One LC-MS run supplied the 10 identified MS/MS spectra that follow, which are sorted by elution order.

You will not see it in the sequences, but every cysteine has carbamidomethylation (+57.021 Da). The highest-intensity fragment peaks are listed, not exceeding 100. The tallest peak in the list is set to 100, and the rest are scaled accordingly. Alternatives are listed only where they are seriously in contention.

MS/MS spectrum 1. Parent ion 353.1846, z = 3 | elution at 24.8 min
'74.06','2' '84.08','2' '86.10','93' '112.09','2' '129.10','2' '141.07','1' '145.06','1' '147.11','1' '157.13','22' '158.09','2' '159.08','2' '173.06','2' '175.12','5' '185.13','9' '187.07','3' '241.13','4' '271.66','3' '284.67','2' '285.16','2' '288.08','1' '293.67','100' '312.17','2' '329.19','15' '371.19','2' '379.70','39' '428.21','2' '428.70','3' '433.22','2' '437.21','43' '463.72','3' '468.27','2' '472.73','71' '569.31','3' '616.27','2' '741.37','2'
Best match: LADGDTRPGR [near certain, 99%]
Matched intensity: 96%
Protein's organism: Pseudomonas aeruginosa
Fragment assignments: y5^2 293.67 | imm. L/I 86.10 | y9^2 472.73 | y8^2 437.21 | y7^2 379.70 | a2 157.13 | y3 329.19 | b2 185.13 | y1 175.12 | y5-NH3 569.31 | y9-H2O^2 463.72 | y8-NH3^2 428.70 | internal AD 187.07 | internal DG 173.06 | imm. R-NH3 112.09 | y4-NH3 468.27 | y7-NH3 741.37 | internal AD-CO 159.08 | y8-H2O^2 428.21 | y3-NH3 312.17 | y7-NH3^2 371.19 | y5-NH3^2 285.16 | imm. T 74.06 | y5-H2O^2 284.67 | y1-NH3 158.09 | internal DGD 288.08 | internal DG-CO 145.06

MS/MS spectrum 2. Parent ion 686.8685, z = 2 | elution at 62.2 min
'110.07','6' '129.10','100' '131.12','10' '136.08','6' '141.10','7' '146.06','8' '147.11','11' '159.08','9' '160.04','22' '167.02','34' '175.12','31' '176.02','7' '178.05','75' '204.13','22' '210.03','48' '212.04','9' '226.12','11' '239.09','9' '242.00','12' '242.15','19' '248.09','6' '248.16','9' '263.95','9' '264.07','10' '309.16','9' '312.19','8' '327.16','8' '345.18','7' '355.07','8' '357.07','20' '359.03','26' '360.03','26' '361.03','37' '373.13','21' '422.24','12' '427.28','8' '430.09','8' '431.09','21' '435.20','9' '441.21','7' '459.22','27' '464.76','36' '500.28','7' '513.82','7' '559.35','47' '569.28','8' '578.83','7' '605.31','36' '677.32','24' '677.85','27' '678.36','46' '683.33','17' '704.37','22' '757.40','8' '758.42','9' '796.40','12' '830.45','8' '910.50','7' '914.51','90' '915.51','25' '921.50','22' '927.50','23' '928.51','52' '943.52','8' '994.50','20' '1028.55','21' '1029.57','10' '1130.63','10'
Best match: SEKNPIVGLCQK [near certain, 99%]
Matched intensity: 29%
Protein's organism: Pseudomonas aeruginosa
Fragment assignments: y1-H2O 129.10 | y8 914.51 | y5 605.31 | p-H2O^2 677.85 | b4 459.22 | y6 704.37 | b9-NH3 921.50 | y9 1028.55 | y1 147.11 | y3 435.20 | b3-H2O 327.16 | b3 345.18 | b4-H2O 441.21 | y10^2 578.83

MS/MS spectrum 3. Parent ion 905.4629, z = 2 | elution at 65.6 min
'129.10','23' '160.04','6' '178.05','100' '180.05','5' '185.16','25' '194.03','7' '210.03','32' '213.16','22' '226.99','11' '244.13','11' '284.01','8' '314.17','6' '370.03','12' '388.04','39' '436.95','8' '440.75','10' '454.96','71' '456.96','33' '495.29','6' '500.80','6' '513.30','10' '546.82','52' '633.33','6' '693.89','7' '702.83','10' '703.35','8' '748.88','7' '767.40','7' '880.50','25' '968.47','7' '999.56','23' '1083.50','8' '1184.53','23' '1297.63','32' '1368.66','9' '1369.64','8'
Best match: VVDKAITDTYASGEVNK [very likely, 90%]
Matched intensity: 22%
Protein's organism: Pseudomonas aeruginosa
Fragment assignments: y12 1297.63 | y11 1184.53 | y1-H2O 129.10 | y2-NH3 244.13 | b5 513.30 | y13 1368.66 | y10 1083.50 | y9 968.47 | y14^2 748.88 | b5-H2O 495.29 | y6 633.33 | b3 314.17

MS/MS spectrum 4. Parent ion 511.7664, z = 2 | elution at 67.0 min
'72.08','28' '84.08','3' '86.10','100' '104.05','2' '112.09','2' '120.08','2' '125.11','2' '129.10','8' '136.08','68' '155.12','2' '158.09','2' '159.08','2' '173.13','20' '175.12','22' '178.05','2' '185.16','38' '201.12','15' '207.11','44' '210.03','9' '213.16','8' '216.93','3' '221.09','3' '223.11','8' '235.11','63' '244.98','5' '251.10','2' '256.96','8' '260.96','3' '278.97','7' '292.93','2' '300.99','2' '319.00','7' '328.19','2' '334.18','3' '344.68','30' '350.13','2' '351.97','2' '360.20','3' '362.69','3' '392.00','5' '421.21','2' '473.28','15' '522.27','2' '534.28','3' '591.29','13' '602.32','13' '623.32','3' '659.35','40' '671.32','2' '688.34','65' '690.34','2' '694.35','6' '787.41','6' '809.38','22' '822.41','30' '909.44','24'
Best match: LSYGELNAR [near certain, 99%]
Matched intensity: 47%
Protein's organism: Pseudomonas aeruginosa
Fragment assignments: imm. L/I 86.10 | imm. Y 136.08 | y6 659.35 | y7 822.41 | y8 909.44 | y1 175.12 | a2 173.13 | y4 473.28 | b2 201.12 | y5 602.32 | internal SY-CO 223.11 | internal YG 221.09 | y3 360.20 | y1-NH3 158.09 | internal SY 251.10 | internal YGE 350.13 | b4 421.21 | imm. R-NH3 112.09
Further peaks fit a co-eluting peptide: AYVPGMVER (2+), giving b2 235.11 | b3 334.18 | y5 591.29 | y6 688.34 | y7 787.41

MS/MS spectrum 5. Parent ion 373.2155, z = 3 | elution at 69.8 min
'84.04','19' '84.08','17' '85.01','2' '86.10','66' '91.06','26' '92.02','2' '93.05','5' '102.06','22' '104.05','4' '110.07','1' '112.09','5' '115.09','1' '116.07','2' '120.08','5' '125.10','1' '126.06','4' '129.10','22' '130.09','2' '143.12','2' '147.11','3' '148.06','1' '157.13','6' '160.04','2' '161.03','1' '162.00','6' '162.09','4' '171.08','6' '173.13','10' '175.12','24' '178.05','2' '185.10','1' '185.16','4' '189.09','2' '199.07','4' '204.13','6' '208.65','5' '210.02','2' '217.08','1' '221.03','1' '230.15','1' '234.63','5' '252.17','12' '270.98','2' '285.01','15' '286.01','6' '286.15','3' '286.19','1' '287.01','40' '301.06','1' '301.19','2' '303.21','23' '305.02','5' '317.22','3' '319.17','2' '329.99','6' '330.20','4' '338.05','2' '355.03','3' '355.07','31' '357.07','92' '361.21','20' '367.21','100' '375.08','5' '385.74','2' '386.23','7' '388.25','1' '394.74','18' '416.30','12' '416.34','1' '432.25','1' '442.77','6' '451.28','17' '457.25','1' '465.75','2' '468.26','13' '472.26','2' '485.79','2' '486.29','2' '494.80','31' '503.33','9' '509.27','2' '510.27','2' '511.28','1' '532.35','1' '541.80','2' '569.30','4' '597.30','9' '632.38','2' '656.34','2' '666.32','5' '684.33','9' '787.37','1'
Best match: ESLRESLKR [near certain, 99%]
Matched intensity: 53%
Protein's organism: Pseudomonas aeruginosa
Fragment assignments: p-H2O^3 367.21 | imm. L/I 86.10 | y8^2 494.80 | y1 175.12 | y2 303.21 | a1 102.06 | imm. E-H2O 84.04 | y6^2 394.74 | imm. K-NH3 84.08 | y7^2 451.28 | b4-H2O 468.26 | y3 416.30 | y4^2 252.17 | b5-H2O 597.30 | b6-H2O 684.33 | y4 503.33 | y6-NH3^2 386.23 | y7-NH3^2 442.77 | imm. R-NH3 112.09 | b4-H2O^2 234.63 | y3^2 208.65 | y8^3 330.20 | b2-H2O 199.07 | internal RE 286.15 | a2 189.09 | y5 632.38 | y6-H2O^2 385.74 | y7^3 301.19 | y8-H2O^2 485.79 | y8-NH3^2 486.29 | b8^2 472.26 | b2 217.08 | y2-NH3 286.19

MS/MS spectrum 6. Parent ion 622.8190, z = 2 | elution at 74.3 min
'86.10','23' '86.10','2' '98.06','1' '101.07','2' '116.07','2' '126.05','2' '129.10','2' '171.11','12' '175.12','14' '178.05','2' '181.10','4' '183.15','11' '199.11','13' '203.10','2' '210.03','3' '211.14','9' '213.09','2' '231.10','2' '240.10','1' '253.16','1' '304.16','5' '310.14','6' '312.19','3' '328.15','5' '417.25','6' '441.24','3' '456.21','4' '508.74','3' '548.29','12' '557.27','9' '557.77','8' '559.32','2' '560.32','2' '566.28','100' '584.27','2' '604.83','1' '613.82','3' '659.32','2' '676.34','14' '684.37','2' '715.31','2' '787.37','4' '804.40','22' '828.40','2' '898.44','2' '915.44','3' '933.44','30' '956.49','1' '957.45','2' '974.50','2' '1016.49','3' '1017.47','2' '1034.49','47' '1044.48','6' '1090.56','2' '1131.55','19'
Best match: IPTEQQMLER [near certain, 99%]
Matched intensity: 92%
Protein's organism: Pseudomonas aeruginosa
Fragment assignments: y9^2 566.28 | y8 1034.49 | y7 933.44 | imm. L/I 86.10 | y6 804.40 | y9 1131.55 | y1 175.12 | y5 676.34 | internal PT 199.11 | internal PT-CO 171.11 | y4 548.29 | a2 183.15 | b2 211.14 | y9-H2O^2 557.27 | y9-NH3^2 557.77 | y3 417.25 | internal PTE-H2O 310.14 | internal PTE 328.15 | y2 304.16 | internal PTEQ 456.21 | internal PT-H2O 181.10 | y6-NH3 787.37 | y8-H2O 1016.49 | y8-H2O^2 508.74 | b3 312.19 | p-H2O^2 613.82 | y7-H2O 915.44 | b4 441.24 | y8-NH3 1017.47 | internal TE-CO 203.10 | imm. Q 101.07 | internal TE 231.10 | internal PTEQQ 584.27 | b7 828.40 | y5-NH3 659.32 | internal PTEQQM 715.31 | internal TE-H2O 213.09

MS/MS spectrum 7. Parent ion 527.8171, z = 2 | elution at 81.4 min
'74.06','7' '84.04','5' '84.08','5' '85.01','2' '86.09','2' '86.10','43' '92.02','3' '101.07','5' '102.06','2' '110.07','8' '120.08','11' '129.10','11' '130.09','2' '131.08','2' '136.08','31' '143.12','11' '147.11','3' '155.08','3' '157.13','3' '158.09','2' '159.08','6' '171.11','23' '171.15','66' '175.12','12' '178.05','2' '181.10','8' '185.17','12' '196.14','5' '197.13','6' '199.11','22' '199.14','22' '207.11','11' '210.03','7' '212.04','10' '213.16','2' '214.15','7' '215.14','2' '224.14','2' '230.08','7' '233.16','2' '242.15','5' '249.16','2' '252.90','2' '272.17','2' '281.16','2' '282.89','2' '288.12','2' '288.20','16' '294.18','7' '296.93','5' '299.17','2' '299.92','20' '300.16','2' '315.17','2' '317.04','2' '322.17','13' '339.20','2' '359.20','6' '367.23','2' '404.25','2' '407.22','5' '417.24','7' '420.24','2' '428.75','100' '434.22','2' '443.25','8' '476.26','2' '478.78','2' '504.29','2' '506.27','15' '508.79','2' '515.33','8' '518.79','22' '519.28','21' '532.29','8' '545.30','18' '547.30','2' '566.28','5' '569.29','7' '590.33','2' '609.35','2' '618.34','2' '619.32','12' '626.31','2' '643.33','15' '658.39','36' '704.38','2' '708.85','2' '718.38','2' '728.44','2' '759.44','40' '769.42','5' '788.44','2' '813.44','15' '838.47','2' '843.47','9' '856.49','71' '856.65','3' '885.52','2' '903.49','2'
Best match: VVPTLQELR [near certain, 99%]
Matched intensity: 56%
Protein's organism: Pseudomonas aeruginosa
Fragment assignments: y7^2 428.75 | y7 856.49 | a2 171.15 | imm. L/I 86.10 | y6 759.44 | y5 658.39 | internal PT-CO 171.11 | b2 199.14 | internal PT 199.11 | y4 545.30 | y2 288.20 | y1 175.12 | internal PT-H2O 181.10 | internal LQ-CO 214.15 | internal PTLQE 569.29 | imm. T 74.06 | y3 417.24 | internal VP 197.13 | imm. E-H2O 84.04 | internal LQ 242.15 | imm. Q 101.07 | imm. E 102.06 | y1-NH3 158.09 | internal TL 215.14 | y7-NH3^2 420.24 | y7-H2O 838.47

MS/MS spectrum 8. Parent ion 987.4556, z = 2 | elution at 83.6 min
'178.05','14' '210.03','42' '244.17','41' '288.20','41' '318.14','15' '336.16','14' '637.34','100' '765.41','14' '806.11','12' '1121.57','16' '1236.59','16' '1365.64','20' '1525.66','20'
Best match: AYTLCEDDQIQPHDLR [near certain, 99%]
Matched intensity: 66%
Protein's organism: Pseudomonas aeruginosa
Fragment assignments: y5 637.34 | y2 288.20 | y12 1525.66 | y11 1365.64 | y10 1236.59 | y9 1121.57 | b3-H2O 318.14 | b3 336.16

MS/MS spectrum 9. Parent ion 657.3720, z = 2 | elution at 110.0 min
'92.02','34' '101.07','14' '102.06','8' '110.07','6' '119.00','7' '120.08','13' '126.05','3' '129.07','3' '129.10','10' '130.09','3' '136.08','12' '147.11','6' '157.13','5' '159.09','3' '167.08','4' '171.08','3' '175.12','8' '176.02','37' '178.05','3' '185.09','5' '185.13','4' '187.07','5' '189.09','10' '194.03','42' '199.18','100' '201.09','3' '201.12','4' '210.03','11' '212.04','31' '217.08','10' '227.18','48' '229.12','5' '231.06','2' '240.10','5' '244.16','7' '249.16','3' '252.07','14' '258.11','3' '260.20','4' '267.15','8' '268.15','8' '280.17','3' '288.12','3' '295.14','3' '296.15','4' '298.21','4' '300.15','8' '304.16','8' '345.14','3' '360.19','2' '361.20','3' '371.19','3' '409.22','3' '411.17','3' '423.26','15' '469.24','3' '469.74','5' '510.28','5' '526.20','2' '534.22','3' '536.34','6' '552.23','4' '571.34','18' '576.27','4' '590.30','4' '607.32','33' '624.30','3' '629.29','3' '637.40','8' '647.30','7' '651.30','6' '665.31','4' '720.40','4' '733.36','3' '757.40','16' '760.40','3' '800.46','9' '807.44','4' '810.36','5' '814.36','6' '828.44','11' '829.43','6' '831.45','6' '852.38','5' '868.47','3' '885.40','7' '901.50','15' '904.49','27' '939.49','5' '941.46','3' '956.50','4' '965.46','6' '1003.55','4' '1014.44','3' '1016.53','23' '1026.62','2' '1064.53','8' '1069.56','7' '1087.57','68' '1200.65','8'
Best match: LLADTYTLYLK [near certain, 99%]
Matched intensity: 36%
Protein's organism: Pseudomonas aeruginosa
Fragment assignments: a2 199.18 | y9 1087.57 | b2 227.18 | y8 1016.53 | y7 901.50 | y3 423.26 | imm. Y 136.08 | y1-H2O 129.10 | y6 800.46 | internal LAD 300.15 | y10 1200.65 | y9-H2O 1069.56 | y1 147.11 | y4 536.34 | y2 260.20 | b3 298.21 | y1-NH3 130.09 | internal ADT 288.12
Further peaks fit a co-eluting peptide: SEQLQEHLVPSIPTFSR (3+), giving y1 175.12 | b2 217.08 | b3 345.14 | y3 409.22 | y5 607.32 | y6 720.40 | y7 807.44 | b7 852.38 | y8 904.49 | b8 965.46 | y9 1003.55 | b9 1064.53

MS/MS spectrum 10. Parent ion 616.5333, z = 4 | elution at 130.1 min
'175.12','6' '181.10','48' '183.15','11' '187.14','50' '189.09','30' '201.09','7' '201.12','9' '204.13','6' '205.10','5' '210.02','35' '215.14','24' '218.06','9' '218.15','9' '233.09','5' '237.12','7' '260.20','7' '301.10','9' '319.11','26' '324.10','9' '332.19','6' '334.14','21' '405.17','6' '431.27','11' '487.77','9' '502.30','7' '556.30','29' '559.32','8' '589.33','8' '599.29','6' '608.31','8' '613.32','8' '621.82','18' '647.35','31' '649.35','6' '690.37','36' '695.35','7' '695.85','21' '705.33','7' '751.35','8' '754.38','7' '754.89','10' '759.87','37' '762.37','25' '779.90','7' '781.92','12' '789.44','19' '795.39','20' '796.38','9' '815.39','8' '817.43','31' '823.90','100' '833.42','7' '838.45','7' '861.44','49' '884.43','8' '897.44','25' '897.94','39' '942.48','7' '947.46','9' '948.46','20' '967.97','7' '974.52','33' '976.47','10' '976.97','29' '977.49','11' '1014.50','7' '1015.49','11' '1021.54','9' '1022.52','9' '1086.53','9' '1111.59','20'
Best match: STYCGTFGAEFMHIVDSEQRK [near certain, 99%]
Matched intensity: 51%
Protein's organism: Pseudomonas aeruginosa
Fragment assignments: y14^2 823.90 | y7 861.44 | y15^2 isotope 897.94 | y12^2 759.87 | y8 974.52 | y5 647.35 | b2 189.09 | y9^2 556.30 | internal CGT 319.11 | y15^2 897.44 | y6 762.37 | b3-H2O 334.14 | y9 1111.59 | y13^2 795.39 | y10^2 621.82 | y3 431.27 | y17^2 976.47 | internal CG 218.06 | internal CGT-H2O 301.10 | y8^2 487.77 | internal YC 324.10 | y12-NH3^2 751.35 | y14-NH3^2 815.39 | y11^2 695.35 | internal AE 201.09 | internal FGAE 405.17 | internal FG 205.10

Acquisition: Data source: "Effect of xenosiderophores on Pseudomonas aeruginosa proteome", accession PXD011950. The biological source of the sample is Pseudomonas aeruginosa PAO1. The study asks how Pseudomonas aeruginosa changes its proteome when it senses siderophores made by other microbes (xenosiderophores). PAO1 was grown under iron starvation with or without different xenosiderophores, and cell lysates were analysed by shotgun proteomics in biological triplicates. Sample details: strain: PAO1; material: cell lysate; medium: iron-starvation medium. Digestion of the proteins employed trypsin. For these measurements the instrument was Q Exactive.